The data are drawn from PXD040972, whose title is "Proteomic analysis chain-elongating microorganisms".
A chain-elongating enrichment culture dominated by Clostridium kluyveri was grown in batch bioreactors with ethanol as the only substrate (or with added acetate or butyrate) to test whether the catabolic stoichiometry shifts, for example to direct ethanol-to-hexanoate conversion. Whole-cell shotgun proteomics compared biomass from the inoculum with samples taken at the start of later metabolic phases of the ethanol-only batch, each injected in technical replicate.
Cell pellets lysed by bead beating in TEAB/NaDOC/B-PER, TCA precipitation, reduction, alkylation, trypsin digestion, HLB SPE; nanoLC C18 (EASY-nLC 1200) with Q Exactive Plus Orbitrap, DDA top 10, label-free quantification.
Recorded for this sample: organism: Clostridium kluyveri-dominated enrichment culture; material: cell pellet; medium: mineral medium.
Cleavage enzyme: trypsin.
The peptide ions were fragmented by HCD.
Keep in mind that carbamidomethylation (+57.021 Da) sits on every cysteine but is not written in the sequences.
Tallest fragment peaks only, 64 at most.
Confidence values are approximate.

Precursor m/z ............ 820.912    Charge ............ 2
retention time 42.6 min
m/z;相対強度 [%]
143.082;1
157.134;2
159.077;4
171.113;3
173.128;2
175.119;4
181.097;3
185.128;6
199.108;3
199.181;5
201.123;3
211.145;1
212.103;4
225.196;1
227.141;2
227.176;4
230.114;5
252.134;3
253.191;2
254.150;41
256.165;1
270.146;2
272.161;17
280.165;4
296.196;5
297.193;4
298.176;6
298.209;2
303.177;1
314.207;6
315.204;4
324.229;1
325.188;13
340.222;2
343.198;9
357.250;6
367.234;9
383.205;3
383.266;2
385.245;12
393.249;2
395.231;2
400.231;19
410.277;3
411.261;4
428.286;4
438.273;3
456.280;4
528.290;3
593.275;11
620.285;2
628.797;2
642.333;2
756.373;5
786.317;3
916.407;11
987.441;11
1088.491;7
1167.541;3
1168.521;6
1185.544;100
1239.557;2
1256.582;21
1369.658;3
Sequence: ASLLAPTACNNQPQR
Est. probability: 0.99
Runners-up: -
Mods: only the fixed ones | Formula: C67H113N23O23S | Calculated mass: 1639.8100 Da | Bond coverage: 13 of 14 | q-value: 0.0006 | Precursor neutral mass: 1639.809 Da | Stretches of unproven order: A1-S2
Marked peaks:
mz,ion
175.119,y1 +R
303.177,y2 +Q
400.231,y3 +P
528.290,y4 +Q
642.333,y5 +N
756.373,y6 +N
916.407,y7 +C
987.441,y8 +A
1088.491,y9 +T
1185.544,y10 +P
593.275,y10++
1256.582,y11 +A
628.797,y11++
1369.658,y12 +L
159.077,b2 +AS
272.161,b3 +L
385.245,b4 +L
456.280,b5 +A
383.205,y3-NH3
1167.541,y10-H2O
1168.521,y10-NH3
1239.557,y11-NH3
620.285,y11-NH3++
254.150,b3-H2O
367.234,b4-H2O
438.273,b5-H2O
357.250,a4
428.286,a5
157.134,internal-LA-CO
171.113,internal-PT-CO
173.128,internal-SL-CO
181.097,internal-PT-H2O
185.128,internal-LA
199.108,internal-PT
199.181,internal-LL-CO
201.123,internal-SL
227.176,internal-LL
252.134,internal-APT-H2O
270.146,internal-APT
296.196,internal-SLL-H2O
314.207,internal-SLL